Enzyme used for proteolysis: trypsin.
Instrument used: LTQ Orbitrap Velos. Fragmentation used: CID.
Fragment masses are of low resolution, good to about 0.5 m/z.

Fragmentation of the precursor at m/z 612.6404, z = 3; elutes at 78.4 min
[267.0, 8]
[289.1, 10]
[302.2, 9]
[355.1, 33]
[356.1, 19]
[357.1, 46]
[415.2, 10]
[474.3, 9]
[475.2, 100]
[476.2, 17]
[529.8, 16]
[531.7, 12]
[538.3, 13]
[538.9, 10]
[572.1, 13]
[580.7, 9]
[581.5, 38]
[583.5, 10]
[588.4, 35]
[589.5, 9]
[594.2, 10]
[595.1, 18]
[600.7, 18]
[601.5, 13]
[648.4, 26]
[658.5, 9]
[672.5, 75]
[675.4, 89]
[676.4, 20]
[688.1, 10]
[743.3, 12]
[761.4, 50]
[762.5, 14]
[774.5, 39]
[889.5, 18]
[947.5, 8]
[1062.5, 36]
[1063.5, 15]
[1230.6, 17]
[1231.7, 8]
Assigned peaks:
y2 +NR: 289.1
y3 +W: 475.2
y4 +L: 588.4
y5 +S: 675.4
y7 +DV: 889.5
y8++ +W: 538.3
y9++ +I: 595.1
y11++ +GE: 688.1
b6: 648.4
b7 +I: 761.4
b8 +W: 947.5
b8++: 474.3
b9 +D: 1062.5
b9++: 531.7
b10++ +V: 581.5
b12-H2O++: 672.5
y6 or b13++: 774.5
y3 iso1: 476.2
y4 iso1: 589.5
y5 iso1: 676.4
b7 iso1: 762.5
b9 iso1: 1063.5
Best hit: QSFVGEIWDVSLWNR
Confidence: very strong, 99%
Modified residues: none; Monoisotopic mass: 1834.9002 Da; Explained intensity: 71%; Bond coverage: 9 of 14; Measured neutral mass: 1834.899 Da; Order not fixed by the main ion series: Q1-V4, G5-E6, N14-R15